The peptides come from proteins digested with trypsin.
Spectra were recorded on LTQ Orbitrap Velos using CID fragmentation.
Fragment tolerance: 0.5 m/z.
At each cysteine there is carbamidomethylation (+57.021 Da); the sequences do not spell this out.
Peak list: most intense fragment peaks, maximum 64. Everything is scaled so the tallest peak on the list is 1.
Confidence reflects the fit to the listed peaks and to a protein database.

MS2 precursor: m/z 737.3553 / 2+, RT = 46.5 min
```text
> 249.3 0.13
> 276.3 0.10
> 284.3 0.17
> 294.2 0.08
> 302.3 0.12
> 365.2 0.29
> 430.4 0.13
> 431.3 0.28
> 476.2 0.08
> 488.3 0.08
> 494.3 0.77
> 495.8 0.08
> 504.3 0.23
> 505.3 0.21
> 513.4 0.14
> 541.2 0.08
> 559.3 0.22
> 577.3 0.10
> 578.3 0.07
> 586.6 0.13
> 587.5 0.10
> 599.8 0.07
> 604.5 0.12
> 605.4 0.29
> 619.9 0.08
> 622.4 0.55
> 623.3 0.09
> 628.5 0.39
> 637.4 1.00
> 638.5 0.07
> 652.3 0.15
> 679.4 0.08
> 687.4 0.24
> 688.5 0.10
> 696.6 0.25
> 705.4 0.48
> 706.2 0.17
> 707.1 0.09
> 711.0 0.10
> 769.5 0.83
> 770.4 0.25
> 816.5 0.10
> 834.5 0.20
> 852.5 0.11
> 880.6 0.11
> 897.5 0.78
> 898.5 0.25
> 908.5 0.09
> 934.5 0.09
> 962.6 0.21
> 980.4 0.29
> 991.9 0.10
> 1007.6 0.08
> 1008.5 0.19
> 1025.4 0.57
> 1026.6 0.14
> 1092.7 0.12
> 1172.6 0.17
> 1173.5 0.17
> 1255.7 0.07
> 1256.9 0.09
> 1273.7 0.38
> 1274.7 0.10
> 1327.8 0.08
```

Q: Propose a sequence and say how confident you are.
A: TVTFQQFQEAM[+15.9949]K
Certainty: 99%

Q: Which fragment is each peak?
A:
* 294.2 = y2
* 365.2 = y3
* 494.3 = y4
* 622.4 = y5
* 769.5 = y6
* 897.5 = y7
* 1025.4 = y8
* 513.4 = y8++
* 1172.6 = y9
* 1273.7 = y10
* 637.4 = y10++
* 302.3 = b3
* 577.3 = b5
* 705.4 = b6
* 852.5 = b7
* 1327.8 = b11
* 276.3 = y2-H2O
* 476.2 = y4-H2O
* 1008.5 = y8-NH3
* 1255.7 = y10-H2O
* 628.5 = y10-H2O++
* 284.3 = b3-H2O
* 431.3 = b4-H2O
* 559.3 = b5-H2O
* 687.4 = b6-H2O
* 834.5 = b7-H2O
* 962.6 = b8-H2O
* 623.3 = y5 13C
* 688.5 = b6-H2O 13C
* 706.2 = b6 13C
* 770.4 = y6 13C
* 898.5 = y7 13C
* 1026.6 = y8 13C
* 1274.7 = y10 13C